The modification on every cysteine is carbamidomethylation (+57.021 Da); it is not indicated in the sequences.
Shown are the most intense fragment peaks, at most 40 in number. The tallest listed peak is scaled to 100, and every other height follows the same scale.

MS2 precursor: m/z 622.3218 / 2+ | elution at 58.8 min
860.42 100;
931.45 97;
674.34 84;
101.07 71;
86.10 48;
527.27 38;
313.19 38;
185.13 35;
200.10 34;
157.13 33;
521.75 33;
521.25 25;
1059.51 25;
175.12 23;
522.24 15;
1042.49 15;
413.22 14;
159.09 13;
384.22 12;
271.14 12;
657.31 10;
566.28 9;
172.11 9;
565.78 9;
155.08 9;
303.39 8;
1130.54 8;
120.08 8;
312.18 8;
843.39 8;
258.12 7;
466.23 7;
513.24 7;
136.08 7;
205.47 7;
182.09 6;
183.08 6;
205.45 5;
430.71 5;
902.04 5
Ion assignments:
175.12	y1 +R
312.18	y2 +H
413.22	y3 +T
527.27	y4 +N
674.34	y5 +F
860.42	y6 +W
430.71	y6 2+
931.45	y7 +A
466.23	y7 2+
1059.51	y8 +Q
1130.54	y9 +A
565.78	y9 2+
185.13	b2 +LA
313.19	b3 +Q
384.22	b4 +A
657.31	y5-NH3
843.39	y6-NH3
1042.49	y8-NH3
521.25	y8-H2O 2+
521.75	y8-NH3 2+
157.13	a2
172.11	internal AQ-CO
200.10	internal AQ
258.12	internal AW
271.14	internal AQA
86.10	imm L/I
101.07	imm Q
120.08	imm F
159.09	imm W
566.28	y9 2+ 13C
Proposed peptide: LAQAWFNTHR
Conf.: 99%
Molecular formula: C57H82N18O14 | Matched intensity: 92% | From protein: PAT complex subunit CCDC47 (CCDC47, Q96A33) | Location: 163-172 | Protein's organism: Homo sapiens | Measured neutral mass: 1242.629 Da | Order not shown by the fragments: none

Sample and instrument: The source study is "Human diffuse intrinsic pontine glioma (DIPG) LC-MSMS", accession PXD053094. The sample derives from Homo sapiens. Experimental condition: material: anti-Flag immunoprecipitate from whole-cell lysate; extract: Flag affinity pull-down, SDS-PAGE gel bands. Protease: trypsin. Which instrument and fragmentation? Q Exactive HF and HCD.